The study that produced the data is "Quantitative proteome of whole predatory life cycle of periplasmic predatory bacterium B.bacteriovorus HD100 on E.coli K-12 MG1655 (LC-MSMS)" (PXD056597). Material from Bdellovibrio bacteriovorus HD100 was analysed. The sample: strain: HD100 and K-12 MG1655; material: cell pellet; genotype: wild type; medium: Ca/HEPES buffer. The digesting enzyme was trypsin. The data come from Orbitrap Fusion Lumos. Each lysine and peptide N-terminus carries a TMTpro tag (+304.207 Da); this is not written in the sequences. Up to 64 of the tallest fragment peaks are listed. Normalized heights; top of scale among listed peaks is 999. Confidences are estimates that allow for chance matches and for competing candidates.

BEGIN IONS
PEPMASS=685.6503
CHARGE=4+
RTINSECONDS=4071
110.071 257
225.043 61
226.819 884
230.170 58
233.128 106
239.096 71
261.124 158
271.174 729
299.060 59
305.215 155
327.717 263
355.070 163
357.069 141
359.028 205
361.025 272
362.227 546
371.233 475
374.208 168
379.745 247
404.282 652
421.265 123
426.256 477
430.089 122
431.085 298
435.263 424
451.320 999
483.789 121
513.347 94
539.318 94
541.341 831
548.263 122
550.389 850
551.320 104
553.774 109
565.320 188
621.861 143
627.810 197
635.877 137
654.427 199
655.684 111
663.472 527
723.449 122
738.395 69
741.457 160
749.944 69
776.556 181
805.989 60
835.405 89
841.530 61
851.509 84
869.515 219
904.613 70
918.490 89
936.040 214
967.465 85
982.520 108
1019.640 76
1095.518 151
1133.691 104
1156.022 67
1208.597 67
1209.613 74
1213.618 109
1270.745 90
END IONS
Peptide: VHLSQPYIVQHNDQLLVK
P(correct): 0.99
Also possible: none in contention
Modifications: only the fixed ones
Molecular formula: C113[13C]14H205N29[15N]4O33
Explained intensity: 70%
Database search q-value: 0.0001
From protein: Uncharacterized conserved (Bd1075, Q6MNZ7)
Location: 255-272
Annotated peaks: 451.320 y1 | 550.389 y2 | 541.341 b2 | 271.174 b2++ | 404.282 b1 | 362.227 b4-H2O++ | 663.472 y3 | 426.256 b5-H2O++ | 371.233 b4++ | 435.263 b5++ | 327.717 b3++ | 110.071 imm. H | 869.515 b5 | 936.040 y13++ | 654.427 b3 | 565.320 b7++ | 776.556 y4 | 374.208 int(PYI) | 741.457 b4 | 261.124 int(PY) | 305.215 cleaved tag | 621.861 b8++ | 635.877 y8++ | 723.449 b4-H2O | 483.789 b6++ | 982.520 b14++ | 233.128 int(PY-CO) | 1133.691 y7 | 513.347 a2 | 1270.745 y8 | 918.490 b13++ | 851.509 b5-H2O | 1019.640 y6 | 904.613 y5 | 738.395 int(PYIVQH)